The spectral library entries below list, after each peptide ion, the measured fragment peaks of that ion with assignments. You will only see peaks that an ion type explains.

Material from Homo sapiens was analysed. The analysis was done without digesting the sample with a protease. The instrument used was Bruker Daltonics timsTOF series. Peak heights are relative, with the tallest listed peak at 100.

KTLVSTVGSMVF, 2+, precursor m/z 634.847
343.2310:2.7 (b3)
345.1760:2.1 (internal STVG)
437.2460:5.8 (b9 2+)
442.2970:9.5 (b4)
443.2940:2.9 (b4 iso1)
540.2340:2.4 (y5)
552.3100:2.4 (b11 2+)
612.3610:8.5 (b6-H2O)
630.3710:3.4 (b6)
639.3110:2.8 (y6)
701.4560:7.4 (a7)
729.4450:21.0 (b7)
768.4590:3.7 (b8-H2O)
786.4640:14.4 (b8)
845.5070:2.1 (a9)
855.4870:43.8 (b9-H2O)
873.4990:62.0 (b9)
986.5310:38.1 (b10-H2O)
1004.5370:100.0 (b10)
1086.5830:2.6 (b11-NH3)
1103.6100:24.7 (b11)
Estimated confidence: near certain